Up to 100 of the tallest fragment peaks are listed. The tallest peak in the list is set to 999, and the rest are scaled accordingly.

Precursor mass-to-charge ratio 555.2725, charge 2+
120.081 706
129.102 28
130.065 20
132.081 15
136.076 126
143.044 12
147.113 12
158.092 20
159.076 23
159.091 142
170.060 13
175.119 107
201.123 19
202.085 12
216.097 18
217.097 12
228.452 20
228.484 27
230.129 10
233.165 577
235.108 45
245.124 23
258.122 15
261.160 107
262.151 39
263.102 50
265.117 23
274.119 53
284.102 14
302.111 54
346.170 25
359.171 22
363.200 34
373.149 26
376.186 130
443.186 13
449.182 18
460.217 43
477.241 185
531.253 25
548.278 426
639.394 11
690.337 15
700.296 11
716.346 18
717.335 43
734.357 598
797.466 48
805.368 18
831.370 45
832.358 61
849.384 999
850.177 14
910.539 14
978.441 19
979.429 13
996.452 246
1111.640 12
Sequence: LFDWANTSR (confident, 99%)
Modified residues: none; Monoisotopic mass: 1108.5302 Da; Explained intensity: 90%; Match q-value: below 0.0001; Measured neutral mass: 1108.530 Da; Order not shown by the fragments: none
Peak assignments: y7+ = 849.384 | immonium F = 120.081 | y6+ = 734.357 | a2+ = 233.165 | y5+ = 548.278 | y8+ = 996.452 | y4+ = 477.241 | immonium W = 159.091 | b3+ = 376.186 | y1+ = 175.119 | b2+ = 261.160 | y7-NH3+ = 832.358 | internal DW = 302.111 | internal DW-CO = 274.119 | internal FD = 263.102 | b7-NH3+ = 831.370 | internal FD-CO = 235.108 | y6-NH3+ = 717.335 | y4-NH3+ = 460.217 | y2+ = 262.151 | y3+ = 363.200 | internal DWA = 373.149 | y5-NH3+ = 531.253 | y3-NH3+ = 346.170 | y2-NH3+ = 245.124 | y6-NH3++ = 359.171 | y1-NH3+ = 158.092 | y8-H2O+ = 978.441 | y6-H2O+ = 716.346 | internal FDW = 449.182 | internal NT = 216.097 | internal WA = 258.122 | y8-NH3+ = 979.429 | internal WA-CO = 230.129

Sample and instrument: The sample is from Homo sapiens. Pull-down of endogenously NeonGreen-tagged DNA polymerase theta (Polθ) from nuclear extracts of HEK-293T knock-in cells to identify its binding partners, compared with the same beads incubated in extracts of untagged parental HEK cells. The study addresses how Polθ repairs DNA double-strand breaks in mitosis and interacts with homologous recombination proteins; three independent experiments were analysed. Experimental condition: strain: HEK-293T; material: nuclear extract; extract: mNeonGreen-Trap immunoprecipitation. The proteins were cleaved with trypsin. Acquisition details: instrument Orbitrap Exploris 480, fragmentation HCD.